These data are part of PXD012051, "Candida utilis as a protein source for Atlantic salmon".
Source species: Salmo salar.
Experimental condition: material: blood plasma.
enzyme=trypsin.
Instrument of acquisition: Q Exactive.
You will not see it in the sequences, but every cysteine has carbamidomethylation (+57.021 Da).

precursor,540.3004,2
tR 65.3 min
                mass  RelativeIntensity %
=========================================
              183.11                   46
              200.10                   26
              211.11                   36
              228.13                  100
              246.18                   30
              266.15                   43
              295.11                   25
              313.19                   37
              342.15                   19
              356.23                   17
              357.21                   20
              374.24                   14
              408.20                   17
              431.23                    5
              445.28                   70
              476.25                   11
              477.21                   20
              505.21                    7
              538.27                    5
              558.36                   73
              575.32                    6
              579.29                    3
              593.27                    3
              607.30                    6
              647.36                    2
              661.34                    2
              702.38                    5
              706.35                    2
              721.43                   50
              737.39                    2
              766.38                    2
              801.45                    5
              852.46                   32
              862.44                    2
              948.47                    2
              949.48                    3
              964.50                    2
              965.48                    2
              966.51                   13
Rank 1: LNMYIAQVK, 99%
Intensity explained: 79%; Backbone bonds with an ion: 7 of 8; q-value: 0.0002; Cleavage: one end was not made by the enzyme; Order not shown by the fragments: V8-K9
Annotated peaks: 200.10 = int(AQ) | 211.11 = b2-NH3 | 228.13 = b2 | 246.18 = y2 | 295.11 = int(MY) | 313.19 = int(IAQ) | 342.15 = b3-NH3 | 356.23 = y3-H2O | 357.21 = y3-NH3 | 374.24 = y3 | 408.20 = int(MYI) | 445.28 = y4 | 476.25 = int(YIAQ) | 505.21 = b4-NH3 | 558.36 = y5 | 721.43 = y6 | 852.46 = y7 | 949.48 = y8-NH3 | 966.51 = y8